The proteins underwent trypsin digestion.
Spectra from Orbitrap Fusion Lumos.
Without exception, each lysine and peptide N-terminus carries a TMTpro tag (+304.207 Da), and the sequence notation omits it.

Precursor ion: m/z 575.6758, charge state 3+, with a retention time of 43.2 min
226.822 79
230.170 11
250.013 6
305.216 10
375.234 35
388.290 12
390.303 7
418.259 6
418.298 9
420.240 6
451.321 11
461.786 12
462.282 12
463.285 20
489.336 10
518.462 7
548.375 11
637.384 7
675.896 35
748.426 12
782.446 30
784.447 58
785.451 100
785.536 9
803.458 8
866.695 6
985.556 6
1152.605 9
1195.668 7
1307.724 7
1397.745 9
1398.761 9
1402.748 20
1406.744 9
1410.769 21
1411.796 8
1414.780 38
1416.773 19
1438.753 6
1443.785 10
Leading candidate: LAAQDKDVTR
Chance of being right: 0.90
Molecular formula: C62[13C]14H131N17[15N]4O23 | Theoretical neutral mass: 1724.0078 Da | Precursor error: -1.3 ppm | Bonds covered: 4 of 9 | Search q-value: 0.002 | Residues whose order the peaks leave open: A3-D5, K6-D7, V8-R10
Peak assignments: b_5-H2O = 785.451 | y_3 = 375.234 | b_7^2 = 675.896 | y_5^2 = 461.786 | b_2 = 489.336 | cleaved tag = 305.216 | b_1 = 418.298 | b_5 = 803.458 | y_9 = 1307.724 | a_1 = 390.303